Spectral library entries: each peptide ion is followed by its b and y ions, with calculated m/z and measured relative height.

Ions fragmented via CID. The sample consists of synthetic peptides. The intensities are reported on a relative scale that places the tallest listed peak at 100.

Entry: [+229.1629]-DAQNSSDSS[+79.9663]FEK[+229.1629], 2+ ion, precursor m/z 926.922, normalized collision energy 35
<peaks>
345.197(21) "b1",
376.276(32) "y1",
416.234(7) "b2",
505.318(8) "y2",
511.226(1) "y6^2+",
544.293(13) "b3",
554.742(1) "y7^2+",
598.258(2) "y8^2+",
652.387(42) "y3",
655.279(6) "y9^2+",
658.336(19) "b4",
719.308(1) "y10^2+",
745.368(11) "b5",
754.827(2) "y11^2+",
819.385(6) "y4",
832.400(28) "b6",
906.417(32) "y5",
947.427(100) "b7",
1021.444(3) "y6",
1034.459(8) "b8",
1108.476(4) "y7",
1195.508(6) "y8",
1309.551(3) "y9",
1477.568(8) "b11",
1508.647(11) "y11"
</peaks>

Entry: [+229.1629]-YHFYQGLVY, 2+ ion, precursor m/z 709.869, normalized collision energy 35
<peaks>
281.150(2) "y2",
484.745(10) "b5^2+",
513.756(58) "y8^2+",
530.292(2) "b2",
569.798(100) "b7^2+",
579.314(2) "y5",
619.332(57) "b8^2+",
677.361(14) "b3",
840.424(6) "b4",
968.483(6) "b5",
1025.504(2) "b6",
1026.504(1) "y8",
1138.588(5) "b7"
</peaks>

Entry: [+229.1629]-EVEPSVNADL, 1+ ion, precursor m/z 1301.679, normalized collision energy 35
<peaks>
458.281(9) "b2",
587.324(49) "b3",
684.377(3) "b4",
715.362(12) "y7",
771.409(14) "b5",
844.405(2) "y8",
870.477(21) "b6",
943.473(2) "y9",
984.520(22) "b7",
1055.557(22) "b8",
1170.584(100) "b9"
</peaks>

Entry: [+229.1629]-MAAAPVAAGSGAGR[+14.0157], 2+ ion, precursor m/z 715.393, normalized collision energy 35
<peaks>
330.675(1) "y8^2+",
361.211(22) "b1",
374.215(5) "y4",
432.248(27) "b2",
461.247(2) "y5",
499.773(2) "y12^2+",
503.285(55) "b3",
518.268(6) "y6",
535.291(1) "y13^2+",
574.322(75) "b4",
589.305(8) "y7",
660.342(11) "y8",
671.375(13) "b5",
759.411(4) "y9",
770.443(12) "b6",
841.480(13) "b7",
856.464(100) "y10",
912.517(11) "b8",
927.501(36) "y11",
969.539(4) "b9",
998.538(32) "y12",
1056.571(7) "b10",
1069.575(37) "y13",
1113.592(2) "b11",
1184.630(4) "b12",
1241.651(8) "b13"
</peaks>

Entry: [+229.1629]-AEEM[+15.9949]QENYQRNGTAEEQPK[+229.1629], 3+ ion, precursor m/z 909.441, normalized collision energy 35
<peaks>
473.328(23) "y2",
730.430(15) "y4",
859.472(15) "y5",
882.447(100) "y13^2+",
1031.557(15) "y7",
1063.468(15) "b16^2+",
1088.578(8) "y8",
1127.498(8) "b17^2+"
</peaks>

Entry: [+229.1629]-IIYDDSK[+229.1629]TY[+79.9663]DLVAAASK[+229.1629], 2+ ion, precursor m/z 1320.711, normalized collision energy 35
<peaks>
376.276(5) "y1",
456.338(10) "b2",
463.308(17) "y2",
534.345(17) "y3",
605.382(19) "y4",
619.402(8) "b3",
676.419(32) "y5",
697.900(2) "b8^2+",
734.429(62) "b4",
775.488(12) "y6",
819.415(2) "b9^2+",
849.456(100) "b5",
852.971(4) "y11^2+",
876.929(2) "b10^2+",
888.572(72) "y7",
896.487(32) "y12^2+",
933.471(3) "b11^2+",
936.488(5) "b6",
954.000(22) "y13^2+",
983.005(7) "b12^2+",
1003.599(11) "y8",
1011.513(7) "y14^2+",
1018.523(11) "b13^2+",
1054.042(8) "b14^2+",
1089.560(6) "b15^2+",
1149.587(26) "y16^2+",
1246.628(15) "y9",
1293.745(31) "b7",
1347.676(9) "y10",
1394.793(5) "b8",
1637.823(6) "b9",
1704.934(4) "y11",
1752.850(26) "b10",
1791.966(56) "y12",
1865.934(5) "b11",
1906.993(24) "y13",
1965.002(12) "b12"
</peaks>

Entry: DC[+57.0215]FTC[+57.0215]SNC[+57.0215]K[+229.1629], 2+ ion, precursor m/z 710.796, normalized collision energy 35
<peaks>
276.065(33) "b2",
376.276(51) "y1",
423.133(15) "b3",
449.210(11) "y5^2+",
499.733(29) "y6^2+",
524.181(45) "b4",
536.306(76) "y2",
573.268(20) "y7^2+",
650.349(49) "y3",
653.283(20) "y8^2+",
684.212(29) "b5",
737.381(71) "y4",
885.287(5) "b7",
897.412(60) "y5",
998.460(100) "y6",
1045.317(13) "b8",
1145.528(31) "y7"
</peaks>

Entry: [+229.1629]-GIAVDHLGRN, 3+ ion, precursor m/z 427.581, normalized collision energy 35
<peaks>
230.137(4) "y4^2+",
289.162(2) "y2",
298.667(65) "y5^2+",
346.183(60) "y3",
356.180(18) "y6^2+",
400.276(9) "b2",
405.714(8) "y7^2+",
411.737(100) "b6^2+",
441.233(2) "y8^2+",
459.267(56) "y4",
468.279(33) "b7^2+",
471.313(24) "b3",
496.790(2) "b8^2+",
497.775(2) "y9^2+",
570.381(19) "b4",
574.841(2) "b9^2+",
596.326(11) "y5",
685.408(67) "b5",
711.353(8) "y6",
822.467(4) "b6"
</peaks>